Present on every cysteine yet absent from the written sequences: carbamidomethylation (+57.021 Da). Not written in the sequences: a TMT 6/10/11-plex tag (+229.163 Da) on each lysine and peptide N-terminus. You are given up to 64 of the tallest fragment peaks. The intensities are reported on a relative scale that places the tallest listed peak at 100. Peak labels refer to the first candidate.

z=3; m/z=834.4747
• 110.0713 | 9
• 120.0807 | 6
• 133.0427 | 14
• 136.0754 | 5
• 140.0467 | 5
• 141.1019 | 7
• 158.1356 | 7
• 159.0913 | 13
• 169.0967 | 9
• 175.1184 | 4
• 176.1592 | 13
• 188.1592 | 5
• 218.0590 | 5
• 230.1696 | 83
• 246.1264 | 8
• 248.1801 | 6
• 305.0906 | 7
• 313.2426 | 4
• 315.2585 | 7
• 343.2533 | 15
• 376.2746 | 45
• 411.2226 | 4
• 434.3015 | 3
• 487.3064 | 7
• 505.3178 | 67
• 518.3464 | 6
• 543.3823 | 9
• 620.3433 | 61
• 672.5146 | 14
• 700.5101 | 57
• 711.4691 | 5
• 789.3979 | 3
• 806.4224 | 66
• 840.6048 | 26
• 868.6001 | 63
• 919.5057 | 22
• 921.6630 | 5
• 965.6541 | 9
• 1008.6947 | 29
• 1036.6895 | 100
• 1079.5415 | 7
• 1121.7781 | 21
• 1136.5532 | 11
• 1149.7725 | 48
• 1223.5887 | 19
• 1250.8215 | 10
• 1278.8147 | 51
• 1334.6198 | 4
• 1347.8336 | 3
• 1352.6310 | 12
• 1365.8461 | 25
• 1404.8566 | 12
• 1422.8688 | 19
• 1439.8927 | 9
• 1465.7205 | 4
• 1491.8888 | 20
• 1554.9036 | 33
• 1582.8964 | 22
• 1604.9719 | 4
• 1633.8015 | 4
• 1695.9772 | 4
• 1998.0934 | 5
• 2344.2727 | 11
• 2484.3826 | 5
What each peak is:
ion	m/z
y1	376.2746
y2	505.3178
y3	620.3433
y4	806.4224
y5	919.5057
y6	1079.5415
y7	1136.5532
y8	1223.5887
y9	1352.6310
y10	1465.7205
y12	1633.8015
b1	343.2533
b2	700.5101
b4	868.6001
b5	965.6541
b6	1036.6895
b7	1149.7725
b8	1278.8147
b9	1365.8461
b10	1422.8688
b11	1582.8964
b12	1695.9772
y2-18	487.3064
y4-17	789.3979
y9-18	1334.6198
b9-18	1347.8336
b10-18	1404.8566
a1	315.2585
a2	672.5146
a4	840.6048
a6	1008.6947
a7	1121.7781
a8	1250.8215
a11	1554.9036
PA-28 internal	141.1019
PA internal	169.0967
GC internal	218.0590
SGC internal	305.0906
PAIE internal	411.2226
imm. C(cam)	133.0427
imm. W	159.0913
intact tag	230.1696
Candidates, best first:
- LKPAPAIESGCLWDEK (99%)
PTMs: only the fixed ones
Calculated mass: 2500.3968 Da
Explained intensity: 87%
Cleavages seen: 14 of 15
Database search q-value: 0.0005
Protein: Tctex1 domain-containing protein 1 (NEMVEDRAFT_v1g75924, A7RNP5)
Organism: Nematostella vectensis

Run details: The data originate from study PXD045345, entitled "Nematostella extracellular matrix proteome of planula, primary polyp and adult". The specimen is from Nematostella vectensis. The sample: material: decellularized mesoglea (extracellular matrix). The peptides result from digestion with trypsin. Instrument used: Q Exactive.